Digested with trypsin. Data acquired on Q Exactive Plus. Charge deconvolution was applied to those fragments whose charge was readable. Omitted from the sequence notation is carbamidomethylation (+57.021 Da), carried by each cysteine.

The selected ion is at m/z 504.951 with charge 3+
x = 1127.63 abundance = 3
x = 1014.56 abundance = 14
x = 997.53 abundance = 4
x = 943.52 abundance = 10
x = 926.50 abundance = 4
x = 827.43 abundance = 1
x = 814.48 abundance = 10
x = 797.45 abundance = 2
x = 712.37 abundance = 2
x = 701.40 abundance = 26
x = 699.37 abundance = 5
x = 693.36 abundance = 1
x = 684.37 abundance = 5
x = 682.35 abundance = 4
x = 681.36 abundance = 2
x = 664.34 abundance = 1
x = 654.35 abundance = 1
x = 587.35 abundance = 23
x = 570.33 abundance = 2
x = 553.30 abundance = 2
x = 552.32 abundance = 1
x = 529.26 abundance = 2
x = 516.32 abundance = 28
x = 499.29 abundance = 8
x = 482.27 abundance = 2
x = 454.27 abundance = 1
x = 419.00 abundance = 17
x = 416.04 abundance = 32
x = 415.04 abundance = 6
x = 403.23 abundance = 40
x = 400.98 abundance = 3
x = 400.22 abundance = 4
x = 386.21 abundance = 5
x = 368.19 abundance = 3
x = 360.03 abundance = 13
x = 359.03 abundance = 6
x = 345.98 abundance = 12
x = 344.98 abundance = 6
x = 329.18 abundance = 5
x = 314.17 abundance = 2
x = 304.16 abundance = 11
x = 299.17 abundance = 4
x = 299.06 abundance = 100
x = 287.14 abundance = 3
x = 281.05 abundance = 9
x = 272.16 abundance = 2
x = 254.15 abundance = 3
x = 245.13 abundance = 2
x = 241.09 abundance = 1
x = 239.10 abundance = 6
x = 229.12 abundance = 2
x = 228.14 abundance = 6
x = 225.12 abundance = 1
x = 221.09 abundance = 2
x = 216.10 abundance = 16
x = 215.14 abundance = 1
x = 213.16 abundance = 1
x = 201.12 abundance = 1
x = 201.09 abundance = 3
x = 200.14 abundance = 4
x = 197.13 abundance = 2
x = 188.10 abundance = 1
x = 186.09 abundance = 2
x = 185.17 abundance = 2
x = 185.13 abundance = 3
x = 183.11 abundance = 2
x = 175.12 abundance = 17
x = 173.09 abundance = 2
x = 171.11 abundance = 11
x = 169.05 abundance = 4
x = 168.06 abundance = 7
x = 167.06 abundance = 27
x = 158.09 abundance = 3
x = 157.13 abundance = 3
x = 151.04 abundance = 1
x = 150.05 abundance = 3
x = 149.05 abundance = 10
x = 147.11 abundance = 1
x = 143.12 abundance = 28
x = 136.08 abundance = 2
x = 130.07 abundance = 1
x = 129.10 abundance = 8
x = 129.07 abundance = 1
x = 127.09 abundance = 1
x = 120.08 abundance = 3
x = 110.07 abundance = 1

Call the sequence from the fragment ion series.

The precursor appears at m/z 504.951 with charge 3+; its neutral mass is 1511.831 Da.

Reading from the C-terminal end, the y series starts at water plus a proton (19.018):
y1 175.12: +156.10 = R
y2 304.16: +129.04 = E
y3 403.23: +99.07 = V
y4 516.32: +113.09 = L/I
y5 587.35: +71.03 = A
y6 701.40: +114.05 = N
y7 814.48: +113.08 = L/I
y8 943.52: +129.04 = E
y9 1014.56: +71.04 = A
Last y ion to whole peptide (MH+): 498.28 = a stretch that the mass alone does not identify

b series, reading in from the N-terminus, initial value a proton (1.007):
b2 171.11: +170.10 = perhaps A + V, or G + L/I (order unknown)
b3 272.16: +101.05 = T
b4 386.21: +114.05 = N
b5 499.29: +113.08 = L/I
b6 570.33: +71.04 = A
b7 699.37: +129.04 = E
b9 926.50: +227.13 = perhaps A + R, or L/I + N, or Q + V (order unknown)
b10 997.53: +71.03 = A

These singly charged ions give only part of the sequence: <170.10>TNLAELNALVER. Any L could be I.

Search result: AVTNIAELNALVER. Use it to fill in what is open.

170.10: AV, 170.106 by calculation
Calculated mass 1511.831 Da; observed 1511.831 Da.

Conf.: confident, 99%
What each peak is: 143.12 [a2+] | 157.13 [internal-IA-CO] | 158.09 [y1-NH3+] | 171.11 [b2+] | 173.09 [internal-AE-CO] | 175.12 [y1+] | 183.11 [internal-VT-H2O] | 185.13 [internal-IA] | 185.17 [internal-LV-CO] | 186.09 [internal-NA] | 188.10 [internal-TN-CO] | 200.14 [internal-NI-CO] | 201.09 [internal-AE] | 201.12 [internal-VT] | 213.16 [internal-LV] | 216.10 [internal-TN] | 228.14 [internal-NI] | 229.12 [internal-VE] | 254.15 [b3-H2O+] | 272.16 [b3+] | 287.14 [y2-NH3+] | 299.17 [internal-NIA] | 304.16 [y2+] | 314.17 [internal-IAE] | 329.18 [internal-TNI] | 368.19 [b4-H2O+] | 386.21 [b4+] | 400.22 [internal-TNIA] | 403.23 [y3+] | 499.29 [b5+] | 516.32 [y4+] | 552.32 [b6-H2O+] | 553.30 [b6-NH3+] | 570.33 [b6+] | 587.35 [y5+] | 681.36 [b7-H2O+] | 682.35 [b7-NH3+] | 684.37 [y6-NH3+] | 699.37 [b7+] | 701.40 [y6+] | 814.48 [y7+] | 926.50 [b9+] | 943.52 [y8+] | 997.53 [b10+] | 1014.56 [y9+]